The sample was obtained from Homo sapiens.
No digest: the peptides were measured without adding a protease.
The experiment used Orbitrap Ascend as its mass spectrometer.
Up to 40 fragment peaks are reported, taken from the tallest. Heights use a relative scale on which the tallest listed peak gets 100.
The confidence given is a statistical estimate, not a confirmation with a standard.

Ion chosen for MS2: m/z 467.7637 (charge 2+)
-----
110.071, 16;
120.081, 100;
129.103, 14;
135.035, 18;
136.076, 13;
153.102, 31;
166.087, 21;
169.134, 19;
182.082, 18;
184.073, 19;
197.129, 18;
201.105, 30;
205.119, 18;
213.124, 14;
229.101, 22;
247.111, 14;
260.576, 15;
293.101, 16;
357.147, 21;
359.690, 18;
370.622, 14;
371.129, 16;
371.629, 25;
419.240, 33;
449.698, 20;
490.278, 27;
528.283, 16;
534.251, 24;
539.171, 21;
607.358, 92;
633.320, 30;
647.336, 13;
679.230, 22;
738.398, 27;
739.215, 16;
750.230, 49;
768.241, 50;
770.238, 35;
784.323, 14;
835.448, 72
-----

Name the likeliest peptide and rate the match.
  VPMPAHIAV (0.98)

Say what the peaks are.
110.071 = H immonium; 169.134 = a2; 197.129 = b2; 419.240 = int(PAHI); 490.278 = int(PAHIA); 534.251 = int(PMPAH); 607.358 = y6; 633.320 = b6; 647.336 = int(PMPAHI); 738.398 = y7; 835.448 = y8

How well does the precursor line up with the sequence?
Since the calculated m/z is 467.7626, the error works out to +2.4 ppm.

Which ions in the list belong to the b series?
b2 and b6.

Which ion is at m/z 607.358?
m/z 607.358 represents y6, namely the last 6 residues (PAHIAV), charge 1+.

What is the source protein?
Rap guanine nucleotide exchange factor 2 (RAPGEF2, Q9Y4G8), residues 1372 to 1380.